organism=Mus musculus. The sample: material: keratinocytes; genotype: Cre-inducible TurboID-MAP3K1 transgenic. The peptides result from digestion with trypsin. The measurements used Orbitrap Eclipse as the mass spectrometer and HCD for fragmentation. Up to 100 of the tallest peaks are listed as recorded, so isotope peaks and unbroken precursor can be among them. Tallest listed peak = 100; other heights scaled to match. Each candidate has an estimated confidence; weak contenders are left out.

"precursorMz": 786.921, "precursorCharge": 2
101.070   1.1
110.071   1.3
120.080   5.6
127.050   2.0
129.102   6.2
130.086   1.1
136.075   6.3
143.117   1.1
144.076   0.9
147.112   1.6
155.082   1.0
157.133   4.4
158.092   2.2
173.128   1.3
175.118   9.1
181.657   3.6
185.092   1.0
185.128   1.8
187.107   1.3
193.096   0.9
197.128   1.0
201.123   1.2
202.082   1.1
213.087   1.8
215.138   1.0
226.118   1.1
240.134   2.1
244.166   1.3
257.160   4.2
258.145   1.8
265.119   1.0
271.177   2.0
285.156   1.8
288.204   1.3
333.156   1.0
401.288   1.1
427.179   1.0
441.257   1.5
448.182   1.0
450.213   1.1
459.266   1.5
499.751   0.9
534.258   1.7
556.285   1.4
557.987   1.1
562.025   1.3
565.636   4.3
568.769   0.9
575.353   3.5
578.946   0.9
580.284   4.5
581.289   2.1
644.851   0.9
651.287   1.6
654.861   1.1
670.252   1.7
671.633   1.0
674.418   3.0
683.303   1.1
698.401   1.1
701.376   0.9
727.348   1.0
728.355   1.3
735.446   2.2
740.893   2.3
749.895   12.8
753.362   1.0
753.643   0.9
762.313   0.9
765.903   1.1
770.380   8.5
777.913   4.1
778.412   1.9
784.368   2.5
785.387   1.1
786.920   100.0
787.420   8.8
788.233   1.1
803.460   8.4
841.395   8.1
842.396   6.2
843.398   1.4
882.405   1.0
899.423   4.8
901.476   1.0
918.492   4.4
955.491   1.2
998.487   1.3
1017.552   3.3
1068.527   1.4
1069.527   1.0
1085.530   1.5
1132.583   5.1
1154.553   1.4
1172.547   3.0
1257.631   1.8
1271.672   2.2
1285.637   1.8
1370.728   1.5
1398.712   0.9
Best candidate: (+57.02)-NLRDVDEVSSLLR [0.75]
Precursor neutral mass: 1571.827 Da
Peak annotations: 786.92 -> parent++, 175.12 -> y1, 787.42 -> parent++ M+1, 770.38 -> b6, 803.46 -> y7, 1132.58 -> y10, 899.42 -> b7, 918.49 -> y8, 257.16 -> a2, 777.91 -> parent-H2O++, 575.35 -> y5, 1017.55 -> y9, 674.42 -> y6, 1172.55 -> b10, 158.09 -> y1-NH3, 1271.67 -> y11-NH3, 271.18 -> y2-NH3, 778.41 -> parent-H2O++ M+1, 285.16 -> b2, 1285.64 -> b11, 534.26 -> b9-H2O++, 1370.73 -> a12, 441.26 -> b3, 1085.53 -> b9, 556.29 -> b4, 1154.55 -> b10-H2O, 288.20 -> y2, 173.13 -> int(SL-CO), 187.11 -> int(VS), 998.49 -> b8, 201.12 -> int(SL), 401.29 -> y3, 450.21 -> b7++, 882.41 -> b7-NH3, 901.48 -> y8-NH3, 753.36 -> b6-NH3, 1398.71 -> b12, 644.85 -> y11++, 701.38 -> y12++, 499.75 -> b8++, 144.08 -> a1